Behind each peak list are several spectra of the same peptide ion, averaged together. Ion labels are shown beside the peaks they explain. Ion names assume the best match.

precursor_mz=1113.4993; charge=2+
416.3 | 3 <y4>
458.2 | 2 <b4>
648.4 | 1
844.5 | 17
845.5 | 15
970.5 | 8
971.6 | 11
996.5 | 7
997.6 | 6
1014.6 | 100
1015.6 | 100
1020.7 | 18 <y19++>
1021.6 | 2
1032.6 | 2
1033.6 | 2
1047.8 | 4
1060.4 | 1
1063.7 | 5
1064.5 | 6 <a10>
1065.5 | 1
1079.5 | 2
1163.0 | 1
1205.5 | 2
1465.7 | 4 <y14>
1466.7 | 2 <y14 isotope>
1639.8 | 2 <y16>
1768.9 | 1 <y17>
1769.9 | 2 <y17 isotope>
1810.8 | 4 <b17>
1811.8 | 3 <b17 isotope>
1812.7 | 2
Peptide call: ADRDESSPYAAMMAAQDVAAR
Chance of being right: 90%
PTMs: none
Theoretical neutral mass: 2224.9841 Da
Intensity explained: 14%
Backbone bonds with an ion: 5 of 20
Stretches of unproven order: A1-D2, R3-D4, P8-D17, V18-R21

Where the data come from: The biological material was derived from Plasmodium falciparum. Fragmented by CID. Fragment tolerance: 0.5 m/z.